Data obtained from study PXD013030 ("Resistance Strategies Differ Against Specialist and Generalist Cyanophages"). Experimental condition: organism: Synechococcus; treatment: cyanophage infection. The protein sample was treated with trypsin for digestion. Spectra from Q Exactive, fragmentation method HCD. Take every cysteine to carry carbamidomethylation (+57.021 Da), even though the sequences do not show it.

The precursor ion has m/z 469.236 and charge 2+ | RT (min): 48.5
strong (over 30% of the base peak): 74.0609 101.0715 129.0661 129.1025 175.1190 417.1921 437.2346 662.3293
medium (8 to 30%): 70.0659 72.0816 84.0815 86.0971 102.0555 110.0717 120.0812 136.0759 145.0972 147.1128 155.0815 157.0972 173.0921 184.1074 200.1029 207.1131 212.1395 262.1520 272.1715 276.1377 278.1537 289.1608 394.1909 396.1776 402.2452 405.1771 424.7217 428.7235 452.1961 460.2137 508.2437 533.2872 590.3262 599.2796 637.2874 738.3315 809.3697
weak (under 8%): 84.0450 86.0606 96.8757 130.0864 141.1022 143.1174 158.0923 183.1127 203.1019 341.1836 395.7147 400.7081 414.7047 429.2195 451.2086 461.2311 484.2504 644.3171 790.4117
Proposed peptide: M(+15.99)KEMLNR
Estimated confidence: 99%
PTMs: oxidation on M1 | Theoretical neutral mass: 936.4521 Da | Matched intensity: 34% | Bonds covered: 6 of 6 | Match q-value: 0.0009 | Measured neutral mass: 936.457 Da
Explained peaks:
84.05,E-H2O immonium
84.08,K-NH3 immonium
86.10,L/I immonium
102.06,E immonium
158.09,y_1-NH3+
175.12,y_1+
212.14,b_2-CH4SO+
276.14,b_2+
289.16,y_2+
341.18,b_3-CH4SO+
395.71,y_6++
402.25,y_3+
405.18,b_3+
437.23,precursor-CH4SO++
533.29,y_4+
644.32,y_5-H2O+
662.33,y_5+
790.41,y_6+